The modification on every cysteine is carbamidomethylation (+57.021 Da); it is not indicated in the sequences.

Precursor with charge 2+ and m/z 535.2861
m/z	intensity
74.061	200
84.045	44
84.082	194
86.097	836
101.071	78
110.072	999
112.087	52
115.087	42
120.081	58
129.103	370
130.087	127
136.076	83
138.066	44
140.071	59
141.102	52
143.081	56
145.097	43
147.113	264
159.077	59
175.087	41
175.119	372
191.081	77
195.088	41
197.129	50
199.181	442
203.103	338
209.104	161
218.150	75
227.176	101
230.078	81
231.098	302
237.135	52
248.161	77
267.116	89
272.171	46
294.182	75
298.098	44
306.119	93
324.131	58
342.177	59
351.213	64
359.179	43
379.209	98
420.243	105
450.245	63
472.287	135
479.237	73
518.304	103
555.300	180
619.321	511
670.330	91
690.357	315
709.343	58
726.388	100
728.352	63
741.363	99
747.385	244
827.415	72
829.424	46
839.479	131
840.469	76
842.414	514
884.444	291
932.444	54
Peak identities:
- y1, 147.113
- y2, 248.161
- y6, 726.388
- y7, 839.479
- y7^2, 420.243
- b2, 231.098
- y1-H2O, 129.103
- y1-NH3, 130.087
- a1, 74.061
- a2, 203.103
- LNN internal, 342.177
- LNNH internal, 479.237
- Imm-E-H2O, 84.045
- Imm-K-NH3, 84.082
- Imm-L/I, 86.097
- Imm-H, 110.072
Hits:
* TELNNHLTK	0.50

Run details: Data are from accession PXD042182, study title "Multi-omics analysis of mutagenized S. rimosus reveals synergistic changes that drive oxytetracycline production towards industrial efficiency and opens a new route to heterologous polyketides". Species sampled: Streptomyces rimosus subsp. rimosus. Recorded for this sample: material: cells. Digested with trypsin. The measurements were made on Q Exactive HF. Fragments with a clear isotope pattern were recalculated as singly charged ions.